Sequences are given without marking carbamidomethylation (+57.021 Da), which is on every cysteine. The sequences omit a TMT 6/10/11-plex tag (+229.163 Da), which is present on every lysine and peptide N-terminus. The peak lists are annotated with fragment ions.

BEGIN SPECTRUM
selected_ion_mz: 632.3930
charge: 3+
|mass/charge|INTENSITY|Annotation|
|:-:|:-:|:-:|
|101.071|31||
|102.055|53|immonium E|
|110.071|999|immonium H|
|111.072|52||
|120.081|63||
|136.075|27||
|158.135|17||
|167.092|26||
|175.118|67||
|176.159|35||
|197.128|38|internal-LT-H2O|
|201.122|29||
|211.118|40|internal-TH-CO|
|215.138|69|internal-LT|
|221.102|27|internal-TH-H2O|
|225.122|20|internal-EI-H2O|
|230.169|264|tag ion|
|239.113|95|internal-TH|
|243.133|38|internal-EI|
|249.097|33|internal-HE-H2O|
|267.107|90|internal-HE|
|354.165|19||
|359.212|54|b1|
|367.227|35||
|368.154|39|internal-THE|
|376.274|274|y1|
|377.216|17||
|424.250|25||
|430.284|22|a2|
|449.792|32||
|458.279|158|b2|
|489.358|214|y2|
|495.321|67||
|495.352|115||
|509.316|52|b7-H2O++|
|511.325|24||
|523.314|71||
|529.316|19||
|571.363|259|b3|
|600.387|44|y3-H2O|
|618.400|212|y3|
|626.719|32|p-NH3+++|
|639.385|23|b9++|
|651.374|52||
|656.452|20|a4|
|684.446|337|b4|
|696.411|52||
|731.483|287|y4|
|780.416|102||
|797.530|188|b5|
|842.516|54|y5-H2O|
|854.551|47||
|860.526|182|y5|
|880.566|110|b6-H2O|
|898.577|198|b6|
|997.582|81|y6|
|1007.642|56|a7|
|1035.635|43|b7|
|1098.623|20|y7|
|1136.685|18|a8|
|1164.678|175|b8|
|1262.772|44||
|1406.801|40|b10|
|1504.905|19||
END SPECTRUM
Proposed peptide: EVIILTHEIELK
Reliability: 0.99
Competing matches: none
Modified residues: only the fixed ones | Calculated monoisotopic mass: 1894.1545 Da | Precursor mass error: +1.4 ppm | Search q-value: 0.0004 | Organism: Nematostella vectensis | Order taken from the database: none

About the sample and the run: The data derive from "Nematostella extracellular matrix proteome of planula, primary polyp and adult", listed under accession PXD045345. The sample originates from Nematostella vectensis. Conditions of this sample: material: decellularized mesoglea (extracellular matrix). The sample was digested using trypsin. MS used: Q Exactive.